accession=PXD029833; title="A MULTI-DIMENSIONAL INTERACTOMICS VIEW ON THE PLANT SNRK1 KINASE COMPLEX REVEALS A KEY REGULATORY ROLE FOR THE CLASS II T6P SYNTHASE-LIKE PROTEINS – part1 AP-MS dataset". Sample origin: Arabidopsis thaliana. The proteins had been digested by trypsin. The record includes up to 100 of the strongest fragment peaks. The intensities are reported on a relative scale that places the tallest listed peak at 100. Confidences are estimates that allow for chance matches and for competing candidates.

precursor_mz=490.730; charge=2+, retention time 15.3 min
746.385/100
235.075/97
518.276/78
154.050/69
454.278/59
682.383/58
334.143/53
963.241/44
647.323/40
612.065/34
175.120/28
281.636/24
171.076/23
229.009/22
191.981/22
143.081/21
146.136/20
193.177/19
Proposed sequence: SM(ox)VEPVM(ox)R - confident, 99%
Modifications: oxidation on M2 and oxidation on M7; Elemental formula: C39H69N11O14S2; Intensity explained: 59%; Bonds covered: 4 of 7; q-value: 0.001
What each peak is:
b_2-CH4SO+ 171.076
y_1+ 175.120
b_2+ 235.075
b_3+ 334.143
y_4-CH4SO+ 454.278
y_4+ 518.276
y_5+ 647.323
y_6+ 746.385